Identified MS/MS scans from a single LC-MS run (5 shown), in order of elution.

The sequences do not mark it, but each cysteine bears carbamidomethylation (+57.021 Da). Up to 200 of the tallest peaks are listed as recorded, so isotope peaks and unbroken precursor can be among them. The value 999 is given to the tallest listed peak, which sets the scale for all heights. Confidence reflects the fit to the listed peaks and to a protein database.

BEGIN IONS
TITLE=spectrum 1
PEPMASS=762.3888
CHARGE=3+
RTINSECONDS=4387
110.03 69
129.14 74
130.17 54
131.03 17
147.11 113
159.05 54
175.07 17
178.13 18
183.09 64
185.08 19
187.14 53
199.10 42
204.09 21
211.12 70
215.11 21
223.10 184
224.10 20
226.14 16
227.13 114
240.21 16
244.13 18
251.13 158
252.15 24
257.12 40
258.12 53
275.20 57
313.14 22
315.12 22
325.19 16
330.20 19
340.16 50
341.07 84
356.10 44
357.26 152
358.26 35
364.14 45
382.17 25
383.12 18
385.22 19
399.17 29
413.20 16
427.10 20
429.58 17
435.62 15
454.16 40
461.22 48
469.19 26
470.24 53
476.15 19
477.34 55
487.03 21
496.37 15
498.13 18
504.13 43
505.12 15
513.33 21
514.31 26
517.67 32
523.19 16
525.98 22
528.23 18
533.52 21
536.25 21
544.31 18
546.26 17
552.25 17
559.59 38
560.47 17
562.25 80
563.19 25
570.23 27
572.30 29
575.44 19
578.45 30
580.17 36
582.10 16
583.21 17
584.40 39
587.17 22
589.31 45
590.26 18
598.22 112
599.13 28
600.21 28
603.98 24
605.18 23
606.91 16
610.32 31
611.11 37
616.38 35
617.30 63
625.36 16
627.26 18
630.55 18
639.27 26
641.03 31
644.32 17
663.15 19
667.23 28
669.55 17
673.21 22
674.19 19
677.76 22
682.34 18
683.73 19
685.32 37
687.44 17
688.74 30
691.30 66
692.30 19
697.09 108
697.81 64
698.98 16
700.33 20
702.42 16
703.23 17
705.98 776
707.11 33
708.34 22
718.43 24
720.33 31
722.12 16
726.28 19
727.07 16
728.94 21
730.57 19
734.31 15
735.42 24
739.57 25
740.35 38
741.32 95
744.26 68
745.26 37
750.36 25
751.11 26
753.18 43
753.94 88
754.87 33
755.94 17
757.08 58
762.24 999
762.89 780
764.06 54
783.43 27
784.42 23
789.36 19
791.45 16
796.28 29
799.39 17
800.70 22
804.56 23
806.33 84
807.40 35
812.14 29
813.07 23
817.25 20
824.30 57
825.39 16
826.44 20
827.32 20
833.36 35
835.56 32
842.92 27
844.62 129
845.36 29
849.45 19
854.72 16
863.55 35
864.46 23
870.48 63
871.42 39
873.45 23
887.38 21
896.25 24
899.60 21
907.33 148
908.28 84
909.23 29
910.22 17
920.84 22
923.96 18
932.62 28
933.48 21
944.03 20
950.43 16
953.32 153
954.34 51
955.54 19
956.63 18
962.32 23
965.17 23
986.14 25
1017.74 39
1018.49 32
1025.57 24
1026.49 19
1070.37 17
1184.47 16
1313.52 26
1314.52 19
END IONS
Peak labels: y1 +K = 147.11 | y3 +PL = 357.26 | y7 = 783.43 | y8 +S = 870.48 | b2 +HI = 251.13 | b3 +M = 382.17 | b4 +S = 469.19 | b5 +E = 598.22 | b7 +PE = 824.30 | b8 +E = 953.32 | y1-H2O = 129.14 | b7-H2O = 806.33 | a2 = 223.10 | y15++ or b15++ = 844.62 | immonium H = 110.03 | y3 iso1 = 358.26 | b5 iso1 = 599.13 | b7-H2O iso1 = 807.40 | b7 iso1 = 825.39 | y8 iso1 = 871.42 | b8 iso1 = 954.34
Match: HIMSEPEEITTM(ox)SGQKLPLK, secure
Molecular formula: C98H165N25O33S2
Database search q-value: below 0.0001
Species: Mus musculus

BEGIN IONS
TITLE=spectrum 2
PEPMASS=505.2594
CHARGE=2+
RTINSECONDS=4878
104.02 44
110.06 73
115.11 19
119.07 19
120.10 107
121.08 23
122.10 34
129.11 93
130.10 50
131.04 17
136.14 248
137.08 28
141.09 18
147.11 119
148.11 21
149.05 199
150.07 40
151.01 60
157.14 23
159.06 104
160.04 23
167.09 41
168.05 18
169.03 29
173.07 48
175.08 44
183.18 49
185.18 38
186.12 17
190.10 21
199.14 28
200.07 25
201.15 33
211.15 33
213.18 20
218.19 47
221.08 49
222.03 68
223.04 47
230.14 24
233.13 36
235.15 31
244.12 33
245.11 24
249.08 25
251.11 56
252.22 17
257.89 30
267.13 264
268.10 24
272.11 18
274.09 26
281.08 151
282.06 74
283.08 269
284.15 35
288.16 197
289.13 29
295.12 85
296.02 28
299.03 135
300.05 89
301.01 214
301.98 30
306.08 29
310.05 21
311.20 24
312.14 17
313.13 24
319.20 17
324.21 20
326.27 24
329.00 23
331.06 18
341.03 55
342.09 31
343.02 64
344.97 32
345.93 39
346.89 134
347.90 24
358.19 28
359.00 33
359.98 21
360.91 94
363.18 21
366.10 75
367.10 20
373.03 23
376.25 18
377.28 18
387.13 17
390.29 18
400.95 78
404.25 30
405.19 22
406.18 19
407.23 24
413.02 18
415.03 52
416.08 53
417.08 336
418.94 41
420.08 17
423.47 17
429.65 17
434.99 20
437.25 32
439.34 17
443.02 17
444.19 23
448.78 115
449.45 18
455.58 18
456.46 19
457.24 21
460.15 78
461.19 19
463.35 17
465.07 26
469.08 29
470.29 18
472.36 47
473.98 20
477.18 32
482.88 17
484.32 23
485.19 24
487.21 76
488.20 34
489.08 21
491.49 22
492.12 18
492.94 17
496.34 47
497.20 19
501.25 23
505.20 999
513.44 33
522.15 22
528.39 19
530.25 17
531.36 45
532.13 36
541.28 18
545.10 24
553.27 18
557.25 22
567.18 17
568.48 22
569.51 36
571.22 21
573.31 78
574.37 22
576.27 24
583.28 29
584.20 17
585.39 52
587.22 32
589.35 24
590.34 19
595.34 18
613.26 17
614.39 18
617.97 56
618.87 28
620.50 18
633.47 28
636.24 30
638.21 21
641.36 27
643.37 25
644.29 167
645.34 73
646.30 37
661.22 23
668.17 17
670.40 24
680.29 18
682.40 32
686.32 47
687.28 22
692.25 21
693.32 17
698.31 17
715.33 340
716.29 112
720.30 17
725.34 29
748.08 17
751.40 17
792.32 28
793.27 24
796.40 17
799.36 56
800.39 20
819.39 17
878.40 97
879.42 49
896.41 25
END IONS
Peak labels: y1 +R = 175.08 | y2 +L = 288.16 | y4 +GD = 460.15 | y5 +L = 573.31 | y6 +A = 644.29 | y7 +A = 715.33 | y8 +Y = 878.40 | b2 +MY = 295.12 | b3 +A = 366.10 | a2 = 267.13 | parent-H2O++ = 496.34 | immonium Y = 136.14 | b3 iso1 = 367.10 | y4 iso1 = 461.19 | y5 iso1 = 574.37 | y6 iso1 = 645.34 | y7 iso1 = 716.29 | y8 iso1 = 879.42
Match: MYAALGDLR, secure
Molecular formula: C44H72N12O13S
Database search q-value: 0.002
Species: Mus musculus

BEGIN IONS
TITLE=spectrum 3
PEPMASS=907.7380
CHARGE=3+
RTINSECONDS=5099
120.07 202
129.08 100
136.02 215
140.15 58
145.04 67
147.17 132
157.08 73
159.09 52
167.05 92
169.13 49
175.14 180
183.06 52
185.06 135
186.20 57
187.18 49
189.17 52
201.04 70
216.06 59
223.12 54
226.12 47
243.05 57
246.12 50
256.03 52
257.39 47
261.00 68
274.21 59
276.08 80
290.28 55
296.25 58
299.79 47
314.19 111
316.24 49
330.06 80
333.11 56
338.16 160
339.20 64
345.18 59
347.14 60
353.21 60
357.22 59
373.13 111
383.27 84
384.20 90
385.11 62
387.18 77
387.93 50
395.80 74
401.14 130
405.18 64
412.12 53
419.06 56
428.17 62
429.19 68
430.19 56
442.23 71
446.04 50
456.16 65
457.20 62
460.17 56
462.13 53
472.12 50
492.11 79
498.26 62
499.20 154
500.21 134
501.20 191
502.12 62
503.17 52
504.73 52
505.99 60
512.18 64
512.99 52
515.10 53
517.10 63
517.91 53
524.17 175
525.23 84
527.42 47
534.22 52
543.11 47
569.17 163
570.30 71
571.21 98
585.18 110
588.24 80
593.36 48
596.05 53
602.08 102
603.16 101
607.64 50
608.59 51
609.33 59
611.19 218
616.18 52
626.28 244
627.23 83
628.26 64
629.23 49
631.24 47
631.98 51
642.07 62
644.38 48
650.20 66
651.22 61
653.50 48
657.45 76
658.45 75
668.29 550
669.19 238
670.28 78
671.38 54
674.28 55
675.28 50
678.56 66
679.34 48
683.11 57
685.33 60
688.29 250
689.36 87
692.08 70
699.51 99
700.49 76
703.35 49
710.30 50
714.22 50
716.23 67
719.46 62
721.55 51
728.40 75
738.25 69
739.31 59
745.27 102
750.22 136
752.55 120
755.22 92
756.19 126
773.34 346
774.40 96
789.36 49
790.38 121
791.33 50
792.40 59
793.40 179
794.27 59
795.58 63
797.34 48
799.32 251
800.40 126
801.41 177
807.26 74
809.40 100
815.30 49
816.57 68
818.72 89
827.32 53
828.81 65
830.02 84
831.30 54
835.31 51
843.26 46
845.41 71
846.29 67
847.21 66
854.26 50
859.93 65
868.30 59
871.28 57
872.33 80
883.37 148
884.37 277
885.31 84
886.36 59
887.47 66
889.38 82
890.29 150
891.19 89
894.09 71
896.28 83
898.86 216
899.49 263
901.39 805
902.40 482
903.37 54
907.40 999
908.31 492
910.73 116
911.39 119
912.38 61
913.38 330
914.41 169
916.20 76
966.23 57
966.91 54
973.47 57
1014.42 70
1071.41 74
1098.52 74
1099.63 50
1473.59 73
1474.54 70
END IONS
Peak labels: y1 +R = 175.14 | y2 +Y = 338.16 | y3 +W = 524.17 | y4 +S = 611.19 | y5 +G = 668.29 | y6 +M = 799.32 | y7 +N = 913.38 | y8 +T = 1014.42 | y9 +G = 1071.41 | y13 = 1473.59 | y14++ +Y = 818.72 | b3 +KAN = 314.19 | b4 +S = 401.14 | b4++ = 201.04 | b5 +P = 498.26 | b6 +A = 569.17 | b7 +G = 626.28 | b8 +F = 773.34 | b8++ = 387.18 | b9 +Q = 901.39 | y1-H2O = 157.08 | b2-NH3 = 183.06 | b9-H2O = 883.37 | b9-NH3 = 884.37 | a4 = 373.13 | b14-NH3++ or b14-H2O++ = 688.29 | immonium F = 120.07 | immonium Y = 136.02 | immonium W = 159.09 | b6 iso1 = 570.30 | b7 iso1 = 627.23 | y5 iso1 = 669.19 | b8 iso1 = 774.40 | y6 iso1 = 800.40 | b9-NH3 iso1 = 885.31 | b9 iso1 = 902.40 | y7 iso1 = 914.41 | y13 iso1 = 1474.54
Match: KANSPAGFQPSYGSEEGTNMGSWYR, secure
Molecular formula: C118H169N33O40S
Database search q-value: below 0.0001
Species: Mus musculus

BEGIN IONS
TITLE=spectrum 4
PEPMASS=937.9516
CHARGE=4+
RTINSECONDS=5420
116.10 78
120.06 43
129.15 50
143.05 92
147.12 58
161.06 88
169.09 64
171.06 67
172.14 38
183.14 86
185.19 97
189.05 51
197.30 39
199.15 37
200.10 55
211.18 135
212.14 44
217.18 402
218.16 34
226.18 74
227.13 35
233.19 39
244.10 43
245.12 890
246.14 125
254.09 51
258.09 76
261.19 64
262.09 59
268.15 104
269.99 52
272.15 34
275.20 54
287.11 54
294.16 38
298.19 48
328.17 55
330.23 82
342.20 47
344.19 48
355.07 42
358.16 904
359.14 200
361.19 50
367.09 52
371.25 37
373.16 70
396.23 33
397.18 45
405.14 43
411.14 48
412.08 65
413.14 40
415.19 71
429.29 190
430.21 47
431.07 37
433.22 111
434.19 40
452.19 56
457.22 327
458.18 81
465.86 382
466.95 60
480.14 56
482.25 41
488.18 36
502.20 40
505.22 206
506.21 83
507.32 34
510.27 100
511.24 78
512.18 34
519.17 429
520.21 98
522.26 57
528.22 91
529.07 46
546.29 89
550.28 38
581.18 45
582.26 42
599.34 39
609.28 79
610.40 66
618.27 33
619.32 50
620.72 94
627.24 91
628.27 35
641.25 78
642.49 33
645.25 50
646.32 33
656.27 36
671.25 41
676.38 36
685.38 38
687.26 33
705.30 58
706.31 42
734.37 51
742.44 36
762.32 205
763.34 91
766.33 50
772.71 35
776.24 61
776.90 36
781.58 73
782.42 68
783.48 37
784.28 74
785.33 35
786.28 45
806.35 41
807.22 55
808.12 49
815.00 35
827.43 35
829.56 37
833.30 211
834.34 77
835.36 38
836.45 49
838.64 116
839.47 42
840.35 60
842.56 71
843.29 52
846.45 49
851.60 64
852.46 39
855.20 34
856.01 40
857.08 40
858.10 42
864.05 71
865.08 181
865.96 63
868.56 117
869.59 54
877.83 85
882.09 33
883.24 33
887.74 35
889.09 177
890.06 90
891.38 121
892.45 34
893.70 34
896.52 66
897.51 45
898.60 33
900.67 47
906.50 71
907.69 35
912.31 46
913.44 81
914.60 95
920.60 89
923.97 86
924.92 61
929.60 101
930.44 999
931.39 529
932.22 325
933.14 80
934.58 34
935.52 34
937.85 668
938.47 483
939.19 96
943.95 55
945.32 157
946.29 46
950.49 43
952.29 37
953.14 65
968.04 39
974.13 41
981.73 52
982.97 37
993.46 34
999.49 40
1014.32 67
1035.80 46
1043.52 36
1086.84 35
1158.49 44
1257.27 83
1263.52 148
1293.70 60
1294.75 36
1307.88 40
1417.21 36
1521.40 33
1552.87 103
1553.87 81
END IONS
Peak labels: y1 +K = 147.12 | y2 +Q = 275.20 | y4 +PF = 519.17 | y6 +GE = 705.30 | y7 +G = 762.32 | y8 +A = 833.30 | y9 +P = 930.44 | y9++ = 465.86 | y10 +I = 1043.52 | y16++ = 868.56 | y26+++ = 945.32 | y29++ +PSS = 1552.87 | b2 +ST = 189.05 | b4 +PF = 433.22 | b4++ = 217.18 | b5 +I = 546.29 | b6 +V = 645.25 | b7 +P = 742.44 | y9-NH3 = 913.44 | y17-H2O++ = 923.97 | b3-H2O = 268.15 | b5-H2O = 528.22 | b6-H2O = 627.24 | a2 = 161.06 | immonium F = 120.06 | b4 iso1 = 434.19 | y4 iso1 = 520.21 | b6-H2O iso1 = 628.27 | y7 iso1 = 763.34 | y8 iso1 = 834.34 | y9 iso1 = 931.39
Match: STPFIVPSSPTEQGGRKDEPM(ox)DM(ox)SVIPAGGEPFQK, secure
Molecular formula: C162H254N42O56S2
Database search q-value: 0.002
Species: Mus musculus

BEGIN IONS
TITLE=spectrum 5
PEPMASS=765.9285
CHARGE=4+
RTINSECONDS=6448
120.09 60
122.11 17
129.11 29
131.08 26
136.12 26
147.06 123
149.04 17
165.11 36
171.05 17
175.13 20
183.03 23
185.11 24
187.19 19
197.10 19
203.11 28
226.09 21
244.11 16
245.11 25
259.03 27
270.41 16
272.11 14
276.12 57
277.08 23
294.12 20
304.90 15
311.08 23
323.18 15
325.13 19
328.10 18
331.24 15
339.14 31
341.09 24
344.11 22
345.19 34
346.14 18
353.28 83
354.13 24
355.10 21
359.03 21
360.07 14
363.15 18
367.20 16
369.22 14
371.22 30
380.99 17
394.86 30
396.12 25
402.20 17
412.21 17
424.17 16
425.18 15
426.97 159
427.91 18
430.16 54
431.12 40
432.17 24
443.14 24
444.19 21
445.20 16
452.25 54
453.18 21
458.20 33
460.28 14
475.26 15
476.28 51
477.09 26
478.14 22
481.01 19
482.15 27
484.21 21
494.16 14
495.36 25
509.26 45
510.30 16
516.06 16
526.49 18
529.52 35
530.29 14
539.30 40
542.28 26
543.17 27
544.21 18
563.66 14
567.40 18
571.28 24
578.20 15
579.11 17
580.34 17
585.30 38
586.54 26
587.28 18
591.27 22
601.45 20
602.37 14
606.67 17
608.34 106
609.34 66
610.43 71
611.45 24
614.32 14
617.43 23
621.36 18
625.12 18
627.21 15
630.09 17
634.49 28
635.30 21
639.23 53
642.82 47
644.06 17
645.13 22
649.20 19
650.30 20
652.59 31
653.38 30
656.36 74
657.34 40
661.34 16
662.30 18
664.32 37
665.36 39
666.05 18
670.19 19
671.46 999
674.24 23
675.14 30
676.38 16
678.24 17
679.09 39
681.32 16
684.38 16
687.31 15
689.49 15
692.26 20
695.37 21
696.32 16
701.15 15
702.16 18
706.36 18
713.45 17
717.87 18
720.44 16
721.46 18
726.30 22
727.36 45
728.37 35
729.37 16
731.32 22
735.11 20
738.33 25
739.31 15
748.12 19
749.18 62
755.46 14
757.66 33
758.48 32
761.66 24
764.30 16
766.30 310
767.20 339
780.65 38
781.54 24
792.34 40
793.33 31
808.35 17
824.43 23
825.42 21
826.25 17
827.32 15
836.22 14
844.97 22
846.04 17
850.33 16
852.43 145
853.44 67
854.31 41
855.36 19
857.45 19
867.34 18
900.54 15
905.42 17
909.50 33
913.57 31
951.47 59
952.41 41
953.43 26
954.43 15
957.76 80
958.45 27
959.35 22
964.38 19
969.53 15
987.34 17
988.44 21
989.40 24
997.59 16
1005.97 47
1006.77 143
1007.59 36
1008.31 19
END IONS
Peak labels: y3 +PVR = 371.22 | y4 +L = 484.21 | y5 +T = 585.30 | y6 +A = 656.36 | y7 +A = 727.36 | y19+++ = 671.46 | b6 = 608.34 | b8 +PM(ox) = 852.43 | b8++ = 426.97 | b9 +V = 951.47 | y3-H2O or b7++ = 353.28 | y6 iso1 = 657.34 | b8 iso1 = 853.44 | b9 iso1 = 952.41
Match: VPVQALPM(ox)VVPPQEPDKPPANLAATLPVR, secure
Molecular formula: C139H230N36O39S
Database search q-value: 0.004
Species: Mus musculus

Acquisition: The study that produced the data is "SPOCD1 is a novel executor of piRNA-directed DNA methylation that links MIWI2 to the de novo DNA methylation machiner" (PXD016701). Species: Mus musculus. The study asks how the piRNA-guided protein MIWI2 directs de novo DNA methylation of young transposable elements in male foetal germ cells. Anti-HA affinity purifications from foetal testes of mice carrying HA-tagged SPOCD1 were compared with the same purification from wild-type testes to find SPOCD1-associated proteins, with lysates treated with benzonase. Recorded for this sample: material: foetal testis; time: embryonic day 16.5; genotype: Spocd1 HA-tagged (Spocd1HA/+); treatment: benzonase; extract: anti-HA immunoprecipitation. Enzyme: trypsin. Acquisition: HCD on Orbitrap Fusion Lumos. Fragment m/z values are accurate only to about 0.5.